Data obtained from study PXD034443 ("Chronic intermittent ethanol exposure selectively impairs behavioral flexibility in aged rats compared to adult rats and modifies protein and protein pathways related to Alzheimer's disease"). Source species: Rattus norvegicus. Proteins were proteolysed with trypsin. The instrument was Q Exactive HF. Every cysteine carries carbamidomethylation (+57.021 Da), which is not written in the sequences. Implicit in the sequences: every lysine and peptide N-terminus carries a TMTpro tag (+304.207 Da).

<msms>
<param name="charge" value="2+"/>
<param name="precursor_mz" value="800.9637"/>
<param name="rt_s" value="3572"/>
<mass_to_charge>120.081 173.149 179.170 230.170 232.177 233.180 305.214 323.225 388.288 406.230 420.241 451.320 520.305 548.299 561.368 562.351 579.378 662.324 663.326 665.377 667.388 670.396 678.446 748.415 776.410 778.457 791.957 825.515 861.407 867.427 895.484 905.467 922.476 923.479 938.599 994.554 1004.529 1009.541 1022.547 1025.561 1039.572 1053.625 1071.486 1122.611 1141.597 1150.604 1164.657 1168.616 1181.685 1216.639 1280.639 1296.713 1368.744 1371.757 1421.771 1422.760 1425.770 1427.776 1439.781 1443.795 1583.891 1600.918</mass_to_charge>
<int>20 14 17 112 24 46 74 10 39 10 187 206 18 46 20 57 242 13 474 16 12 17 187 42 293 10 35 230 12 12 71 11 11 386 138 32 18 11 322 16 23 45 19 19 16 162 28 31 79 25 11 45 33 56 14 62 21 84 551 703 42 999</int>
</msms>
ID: DQDIFVQK
Certainty: very strong, 99%
Runners-up: none close
Mods: only the fixed ones; Error: +0.7 ppm; Backbone bonds with an ion: 7 of 7; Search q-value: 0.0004; Protein: Biliverdin reductase A (Blvra, P46844); Measured neutral mass: 1599.913 Da
Peaks accounted for:
- 451.320: y1+
- 579.378: y2+
- 678.446: y3+
- 825.515: y4+
- 938.599: y5+
- 1053.625: y6+
- 1181.685: y7+
- 420.241: b1+
- 548.299: b2+
- 663.326: b3+
- 776.410: b4+
- 923.479: b5+
- 1022.547: b6+
- 1150.604: b7+
- 561.368: y2-H2O+
- 562.351: y2-NH3+
- 1164.657: y7-NH3+
- 905.467: b5-H2O+
- 1004.529: b6-H2O+
- 520.305: a2+
- 748.415: a4+
- 895.484: a5+
- 994.554: a6+
- 1122.611: a7+
- 791.957: p-H2O++
- 1600.918: p+
- 120.081: immonium F
- 305.214: tag ion